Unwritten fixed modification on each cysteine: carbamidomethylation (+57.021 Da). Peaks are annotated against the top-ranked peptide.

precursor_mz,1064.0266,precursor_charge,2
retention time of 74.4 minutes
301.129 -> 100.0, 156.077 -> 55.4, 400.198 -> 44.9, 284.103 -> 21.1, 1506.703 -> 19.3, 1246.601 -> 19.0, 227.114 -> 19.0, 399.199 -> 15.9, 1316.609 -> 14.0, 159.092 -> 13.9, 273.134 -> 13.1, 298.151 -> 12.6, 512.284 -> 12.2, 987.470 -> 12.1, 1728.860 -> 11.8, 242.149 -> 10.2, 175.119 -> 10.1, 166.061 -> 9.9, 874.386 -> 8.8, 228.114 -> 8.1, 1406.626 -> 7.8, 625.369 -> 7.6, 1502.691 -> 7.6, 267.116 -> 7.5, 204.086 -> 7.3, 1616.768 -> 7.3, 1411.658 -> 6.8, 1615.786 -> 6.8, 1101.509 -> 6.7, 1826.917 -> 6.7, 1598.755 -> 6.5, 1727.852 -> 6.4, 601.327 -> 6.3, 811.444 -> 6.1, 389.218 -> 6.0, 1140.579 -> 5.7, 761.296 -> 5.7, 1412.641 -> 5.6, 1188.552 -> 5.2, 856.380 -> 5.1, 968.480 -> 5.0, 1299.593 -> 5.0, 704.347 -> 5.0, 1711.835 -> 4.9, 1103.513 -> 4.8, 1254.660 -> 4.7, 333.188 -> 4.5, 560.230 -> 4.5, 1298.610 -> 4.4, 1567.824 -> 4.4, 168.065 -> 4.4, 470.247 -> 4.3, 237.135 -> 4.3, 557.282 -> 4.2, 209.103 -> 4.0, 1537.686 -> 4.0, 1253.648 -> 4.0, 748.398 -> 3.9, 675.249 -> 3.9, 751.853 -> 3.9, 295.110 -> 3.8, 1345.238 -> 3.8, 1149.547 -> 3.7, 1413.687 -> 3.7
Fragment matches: y1+ +H (156.077); y2+ +A (227.114); y3+ +A (298.151); y4+ +T (399.199); y5+ +L (512.284); y6+ +L (625.369); y7+ +W (811.444); y10+ +NSQ (1140.579); y11+ +L (1253.648); y15+ (1567.824); y16+ +C (1727.852); y17+ +V (1826.917); b2+ +YH (301.129); b3+ +V (400.198); b4+ +C (560.230); b7+ +GGS (761.296); b8+ +L (874.386); b9+ +L (987.470); b10+ +N (1101.509); b11+ +S (1188.552); b12+ +Q (1316.609); b13+ +W (1502.691); b13++ (751.853); b14+ +L (1615.786); b15+ +L (1728.860); y2-H2O+ (209.103); b8-H2O+ (856.380); b12-H2O+ (1298.610); b12-NH3+ (1299.593); b14-NH3+ (1598.755); b15-NH3+ (1711.835); a2+ (273.134); internal HV (237.135); W immonium (159.092); y11+ isotope (1254.660)
Leading candidate: YHVCGGSLLNSQWLLTAAH, secure, 99%
Modified residues: only the fixed ones | Elemental formula: C95H143N27O27S | Share of listed intensity explained: 68% | Bonds covered: 15 of 18 | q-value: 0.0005 | Peptide ends: one end was not made by the enzyme | Order taken from the database: Y1-H2, G5-S7

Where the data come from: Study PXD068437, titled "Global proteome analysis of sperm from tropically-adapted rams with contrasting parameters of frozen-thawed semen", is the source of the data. Derived from Ovis aries. Sample conditions: strain: hair sheep. Protein cleavage by trypsin. Source instrument: Q Exactive Plus.